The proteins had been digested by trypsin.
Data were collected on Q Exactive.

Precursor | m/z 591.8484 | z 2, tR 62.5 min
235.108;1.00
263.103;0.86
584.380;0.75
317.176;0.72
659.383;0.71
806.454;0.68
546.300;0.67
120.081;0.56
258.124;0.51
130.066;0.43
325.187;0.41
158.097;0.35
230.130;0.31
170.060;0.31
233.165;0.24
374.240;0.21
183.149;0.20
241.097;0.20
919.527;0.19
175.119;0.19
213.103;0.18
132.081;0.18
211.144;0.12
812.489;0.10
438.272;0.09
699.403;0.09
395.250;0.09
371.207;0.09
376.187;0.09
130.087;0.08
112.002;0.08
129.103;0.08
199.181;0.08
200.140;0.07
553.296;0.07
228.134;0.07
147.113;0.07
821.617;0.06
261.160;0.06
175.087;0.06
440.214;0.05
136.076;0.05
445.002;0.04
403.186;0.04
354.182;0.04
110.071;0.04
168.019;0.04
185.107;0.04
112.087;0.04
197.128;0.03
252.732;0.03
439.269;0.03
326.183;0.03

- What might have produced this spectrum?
  WALLDPINIK, 99%

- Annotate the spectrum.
  129.103 y1-H2O; 130.087 y1-NH3; 147.113 y1; 230.130 a2; 258.124 b2; 371.207 b3; 374.240 y3; 584.380 y5; 699.403 y6; 812.489 y7

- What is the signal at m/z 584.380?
  m/z 584.380 = y5; the last 5 residues (PINIK), charge 1+.